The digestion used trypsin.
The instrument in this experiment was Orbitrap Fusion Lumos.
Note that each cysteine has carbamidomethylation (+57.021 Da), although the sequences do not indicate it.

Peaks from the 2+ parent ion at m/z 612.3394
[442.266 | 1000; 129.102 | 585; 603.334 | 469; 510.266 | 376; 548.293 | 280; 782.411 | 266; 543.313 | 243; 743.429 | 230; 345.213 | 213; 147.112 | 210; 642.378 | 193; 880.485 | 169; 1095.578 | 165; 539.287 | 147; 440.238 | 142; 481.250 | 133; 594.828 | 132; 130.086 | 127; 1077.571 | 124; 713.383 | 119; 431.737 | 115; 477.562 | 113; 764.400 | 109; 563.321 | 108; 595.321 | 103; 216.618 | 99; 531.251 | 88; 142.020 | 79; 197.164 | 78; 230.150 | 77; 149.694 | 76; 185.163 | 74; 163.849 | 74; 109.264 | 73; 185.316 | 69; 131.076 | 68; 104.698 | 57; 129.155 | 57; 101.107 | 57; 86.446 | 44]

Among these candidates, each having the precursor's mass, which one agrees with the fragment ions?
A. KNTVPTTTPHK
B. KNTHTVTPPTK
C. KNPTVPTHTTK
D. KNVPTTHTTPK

B fits best. Matching b and y ions: 6 for A, 14 for B, 5 for C and 7 for D.

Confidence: 0.99
Labelled peaks: a1 101.11, y1-H2O 129.10, y1-NH3 130.09, y1 147.11, y2-H2O 230.15, y3 345.21, y8-H2O 2+ 431.74, b8 2+ 440.24, y4 442.27, b4 481.25, b10 2+ 539.29, y5 543.31, y10 2+ 548.29, parent-H2O 2+ 603.33, y6 642.38, y7 743.43, b7-H2O 764.40, b7 782.41, y8 880.49, b10 1077.57, y10 1095.58